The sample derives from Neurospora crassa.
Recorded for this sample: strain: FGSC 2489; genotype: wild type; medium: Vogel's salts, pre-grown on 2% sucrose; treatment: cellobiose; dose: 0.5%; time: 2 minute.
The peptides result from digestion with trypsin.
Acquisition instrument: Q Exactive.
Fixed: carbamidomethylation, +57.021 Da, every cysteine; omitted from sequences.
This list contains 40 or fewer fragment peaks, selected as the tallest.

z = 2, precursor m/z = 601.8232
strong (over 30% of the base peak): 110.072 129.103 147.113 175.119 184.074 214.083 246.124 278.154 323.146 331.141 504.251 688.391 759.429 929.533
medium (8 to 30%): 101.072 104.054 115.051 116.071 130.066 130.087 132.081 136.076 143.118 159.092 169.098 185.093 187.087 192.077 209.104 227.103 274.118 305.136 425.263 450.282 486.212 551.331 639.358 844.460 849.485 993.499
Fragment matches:
175.12,y1+
450.28,y3+
551.33,y4+
688.39,y5+
759.43,y6+
929.53,y8+
274.12,b2+
331.14,b3+
246.12,a2+
209.10,int AH
110.07,imm. H
159.09,imm. W
Top candidate: SWGIAHTFKR (0.99)
Modifications: none | Elemental formula: C56H83N17O13 | Calculated mass: 1201.6356 Da | Error: -3.1 ppm | Explained intensity: 44% | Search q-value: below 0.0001 | Species: Neurospora crassa | Measured neutral mass: 1201.632 Da | Order not shown by the fragments: S1-W2, F8-K9